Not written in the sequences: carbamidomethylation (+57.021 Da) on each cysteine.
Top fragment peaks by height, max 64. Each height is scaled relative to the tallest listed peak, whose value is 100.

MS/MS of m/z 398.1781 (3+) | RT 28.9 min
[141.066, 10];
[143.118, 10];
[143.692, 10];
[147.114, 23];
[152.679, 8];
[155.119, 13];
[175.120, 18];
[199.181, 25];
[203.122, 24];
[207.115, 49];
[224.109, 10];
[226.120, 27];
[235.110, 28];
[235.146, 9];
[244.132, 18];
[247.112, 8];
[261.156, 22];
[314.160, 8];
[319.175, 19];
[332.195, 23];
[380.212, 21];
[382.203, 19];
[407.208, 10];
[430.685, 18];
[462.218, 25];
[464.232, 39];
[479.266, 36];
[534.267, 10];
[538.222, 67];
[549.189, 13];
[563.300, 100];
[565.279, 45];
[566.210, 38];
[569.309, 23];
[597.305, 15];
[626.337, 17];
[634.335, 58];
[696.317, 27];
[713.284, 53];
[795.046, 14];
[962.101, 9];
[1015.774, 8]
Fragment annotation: 147.114 = y(1); 261.156 = y(2); 332.195 = y(3); 479.266 = y(4); 626.337 = y(5); 382.203 = y(6) 2+; 462.218 = y(7) 2+; 244.132 = y(2)-NH3; 549.189 = b(5)-H2O; 141.066 = a(2)
Proposed peptides:
1. [Gln->pyro-Glu]-QGTCHFFANK - firm, 99%
Mods: cyclisation to pyroglutamate on the N-terminus
Elemental formula: C53H73N15O15S
Calculated mass: 1191.5131 Da
Precursor mass error: -0.6 ppm
Explained intensity: 20%
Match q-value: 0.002
From protein: Collagen alpha-4(IV) chain (COL4A4, P53420)
Location: 1638-1647
Taxon: Homo sapiens
Measured neutral mass: 1191.512 Da
Order taken from the database: Q1-T3

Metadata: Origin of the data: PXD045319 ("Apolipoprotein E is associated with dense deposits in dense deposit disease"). Species sampled: Homo sapiens. Digestion was done with trypsin.